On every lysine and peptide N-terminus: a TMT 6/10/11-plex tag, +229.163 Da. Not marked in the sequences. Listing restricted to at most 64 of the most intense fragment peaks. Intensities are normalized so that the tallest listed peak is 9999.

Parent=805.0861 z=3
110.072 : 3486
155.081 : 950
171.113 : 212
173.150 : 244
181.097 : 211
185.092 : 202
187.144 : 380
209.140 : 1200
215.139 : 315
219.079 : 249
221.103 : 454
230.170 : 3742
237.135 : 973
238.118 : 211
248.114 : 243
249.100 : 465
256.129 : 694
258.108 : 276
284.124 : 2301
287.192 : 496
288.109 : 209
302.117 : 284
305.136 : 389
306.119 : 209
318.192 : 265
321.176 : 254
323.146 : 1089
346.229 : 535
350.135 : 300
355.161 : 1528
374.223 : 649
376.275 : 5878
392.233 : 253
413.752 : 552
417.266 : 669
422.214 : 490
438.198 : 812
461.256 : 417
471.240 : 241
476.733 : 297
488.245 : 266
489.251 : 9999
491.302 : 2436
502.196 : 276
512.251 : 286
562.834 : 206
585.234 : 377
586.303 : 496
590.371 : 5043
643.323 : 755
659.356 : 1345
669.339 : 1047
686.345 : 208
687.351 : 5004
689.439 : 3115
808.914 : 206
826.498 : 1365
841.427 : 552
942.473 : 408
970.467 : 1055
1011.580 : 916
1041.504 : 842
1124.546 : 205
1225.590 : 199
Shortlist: {"GSDPTPGEAM(+15.99)TIGQHVVDK": "99%"}
Chemical formula: C97[13C]8H171N25[15N]2O35S | Explained intensity: 89% | Bonds covered: 15 of 18 | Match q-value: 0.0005 | From protein: Oil body-associated protein 2A (KIW84_015179, A0A9D5BQ22) | Position in protein: 15-33 | Order taken from the database: P6-G7, M10-T11, G13-Q14
Explained peaks: 110.072 Imm-H, 155.081 internal PG, 171.113 internal IG, 187.144 internal TI-CO, 209.140 internal HV-CO, 215.139 internal TI, 219.079 internal AM(+15.99), 230.170 whole tag, 237.135 internal HV, 238.118 internal TPG-H2O, 256.129 internal TPG, 258.108 internal GEA, 284.124 internal PGE, 287.192 b1, 323.146 internal GQH, 346.229 a2, 355.161 internal PGEA, 374.223 b2, 376.275 y1, 413.752 y5²⁺, 422.214 internal GQHV, 461.256 a3, 471.240 b3-H2O, 489.251 b3, 491.302 y2, 502.196 internal PGEAM(+15.99), 562.834 y8²⁺, 586.303 b4, 590.371 y3, 659.356 a5, 669.339 b5-H2O, 687.351 b5, 689.439 y4, 826.498 y5, 841.427 b7, 942.473 a8, 970.467 b8, 1011.580 y7, 1041.504 b9, 1124.546 b10-CH4SO, 1225.590 b11-CH4SO

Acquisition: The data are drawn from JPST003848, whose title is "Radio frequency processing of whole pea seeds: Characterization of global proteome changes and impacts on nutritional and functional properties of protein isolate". Organism of origin: Lathyrus oleraceus subsp. oleraceus. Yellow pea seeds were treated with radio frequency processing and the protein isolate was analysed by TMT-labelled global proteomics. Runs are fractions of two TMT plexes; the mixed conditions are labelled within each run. Sample details: material: seed protein isolate. Peptides were produced with trypsin as the protease. Fragmentation by HCD; spectra measured on Q Exactive.